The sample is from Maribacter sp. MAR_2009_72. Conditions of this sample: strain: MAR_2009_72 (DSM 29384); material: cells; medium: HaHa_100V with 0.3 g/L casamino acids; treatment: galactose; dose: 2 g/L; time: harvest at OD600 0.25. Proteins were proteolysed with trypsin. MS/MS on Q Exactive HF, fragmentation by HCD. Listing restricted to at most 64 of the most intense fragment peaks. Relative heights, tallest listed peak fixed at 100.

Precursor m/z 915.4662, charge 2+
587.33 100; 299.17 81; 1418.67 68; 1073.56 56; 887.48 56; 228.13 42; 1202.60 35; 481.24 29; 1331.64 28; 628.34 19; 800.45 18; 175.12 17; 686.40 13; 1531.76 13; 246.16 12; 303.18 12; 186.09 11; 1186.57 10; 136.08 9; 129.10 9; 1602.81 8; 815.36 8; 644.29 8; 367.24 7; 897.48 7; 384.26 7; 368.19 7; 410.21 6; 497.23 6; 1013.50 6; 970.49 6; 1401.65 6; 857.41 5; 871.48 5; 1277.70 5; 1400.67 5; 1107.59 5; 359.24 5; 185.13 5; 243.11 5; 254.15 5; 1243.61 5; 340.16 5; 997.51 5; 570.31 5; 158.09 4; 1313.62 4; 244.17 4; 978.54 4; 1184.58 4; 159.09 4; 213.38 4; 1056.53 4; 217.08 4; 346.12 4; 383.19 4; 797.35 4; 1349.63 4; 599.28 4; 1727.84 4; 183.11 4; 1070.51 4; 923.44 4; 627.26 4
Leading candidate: INALSEEWSNVPMLAR [99%]
PTMs: none | Elemental formula: C80H128N22O25S | Calculated mass: 1828.9142 Da | Error: +2.0 ppm | Residues the ladder does not order: I1-N2, P12-M13
Fragment annotation: 175.12 [y1]; 246.16 [y2]; 359.24 [y3]; 587.33 [y5]; 686.40 [y6]; 800.45 [y7]; 887.48 [y8]; 1073.56 [y9]; 1202.60 [y10]; 1331.64 [y11]; 1418.67 [y12]; 1531.76 [y13]; 1602.81 [y14]; 228.13 [b2]; 299.17 [b3]; 158.09 [y1-NH3]; 570.31 [y5-NH3]; 1056.53 [y9-NH3]; 1184.58 [y10-H2O]; 1400.67 [y12-H2O]; 1401.65 [y12-NH3]; 185.13 [int AL]; 186.09 [int NA]; 217.08 [int SE]; 346.12 [int SEE]; 159.09 [immonium W]